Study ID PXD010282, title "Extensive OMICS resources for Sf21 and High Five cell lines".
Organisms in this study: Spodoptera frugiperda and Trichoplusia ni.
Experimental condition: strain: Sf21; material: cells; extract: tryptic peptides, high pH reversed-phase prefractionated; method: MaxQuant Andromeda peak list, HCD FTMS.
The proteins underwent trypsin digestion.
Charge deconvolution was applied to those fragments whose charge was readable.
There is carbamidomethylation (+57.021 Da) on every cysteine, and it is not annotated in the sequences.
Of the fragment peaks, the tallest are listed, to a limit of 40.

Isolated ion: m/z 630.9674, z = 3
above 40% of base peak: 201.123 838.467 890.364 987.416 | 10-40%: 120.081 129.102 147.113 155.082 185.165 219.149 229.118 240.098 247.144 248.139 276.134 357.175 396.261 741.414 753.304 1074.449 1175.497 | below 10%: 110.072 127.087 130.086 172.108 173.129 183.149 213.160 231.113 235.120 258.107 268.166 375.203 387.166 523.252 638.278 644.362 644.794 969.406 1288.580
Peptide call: VEQFVLTSPHDDASW[Dioxidation]K [very likely]
Modified residues: dioxidation on W15; Elemental formula: C84H123N21O29; Precursor mass error: +0.4 ppm; Share of listed intensity explained: 69%; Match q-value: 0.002; Neutral mass: 1889.880 Da
Assigned peaks: 110.072 immonium H; 120.081 immonium F; 129.102 y1-H2O; 130.086 y1-NH3; 147.113 y1; 185.165 int. VL-CO; 201.123 a2; 213.160 int. VL; 219.149 int. FV-CO; 229.118 b2; 235.120 int. PH; 240.098 int. EQ-H2O; 247.144 int. FV; 248.139 int. QF-CO; 258.107 int. EQ; 276.134 int. QF; 357.175 b3; 375.203 int. QFV; 523.252 y4; 638.278 y5; 644.794 y11^2; 753.304 y6; 890.364 y7; 969.406 y8-H2O; 987.416 y8; 1074.449 y9; 1175.497 y10; 1288.580 y11